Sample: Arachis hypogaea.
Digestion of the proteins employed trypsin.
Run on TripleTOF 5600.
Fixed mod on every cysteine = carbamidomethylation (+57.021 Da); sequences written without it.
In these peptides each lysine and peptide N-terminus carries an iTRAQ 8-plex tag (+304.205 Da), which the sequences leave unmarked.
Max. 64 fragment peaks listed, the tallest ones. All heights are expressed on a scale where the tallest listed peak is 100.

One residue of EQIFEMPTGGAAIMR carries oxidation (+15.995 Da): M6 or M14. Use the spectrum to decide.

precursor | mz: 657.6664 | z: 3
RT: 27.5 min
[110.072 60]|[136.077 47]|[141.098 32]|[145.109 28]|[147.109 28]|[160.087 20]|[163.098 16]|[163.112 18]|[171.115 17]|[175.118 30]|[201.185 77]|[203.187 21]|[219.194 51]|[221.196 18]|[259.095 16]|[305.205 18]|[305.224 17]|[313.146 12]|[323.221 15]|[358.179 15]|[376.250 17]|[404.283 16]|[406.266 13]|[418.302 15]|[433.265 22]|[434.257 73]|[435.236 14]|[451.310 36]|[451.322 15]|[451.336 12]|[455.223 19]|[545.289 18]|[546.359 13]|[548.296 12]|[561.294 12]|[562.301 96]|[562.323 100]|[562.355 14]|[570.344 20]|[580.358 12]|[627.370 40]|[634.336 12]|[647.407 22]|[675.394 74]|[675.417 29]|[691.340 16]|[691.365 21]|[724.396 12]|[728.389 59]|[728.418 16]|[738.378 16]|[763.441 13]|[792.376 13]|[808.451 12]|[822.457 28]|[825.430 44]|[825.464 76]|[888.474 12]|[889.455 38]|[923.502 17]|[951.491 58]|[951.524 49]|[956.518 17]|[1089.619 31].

Site assignment: M14 (EQIFEMPTGGAAIM(ox)R). With the modification on M14 there is a fit to y3 at 435.236, y7 at 691.365 and y9 at 889.455; with it on M6 there is not.

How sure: high
Annotated peaks: 175.118 (y1), 406.266 (a1), 434.257 (b1), 435.236 (y3), 455.223 (int(PTGGAA)), 545.289 (b2-NH3), 562.323 (b2), 634.336 (y6), 647.407 (a3), 675.394 (b3), 691.365 (y7), 822.457 (b4), 825.464 (y9-CH4SO), 889.455 (y9), 951.524 (b5)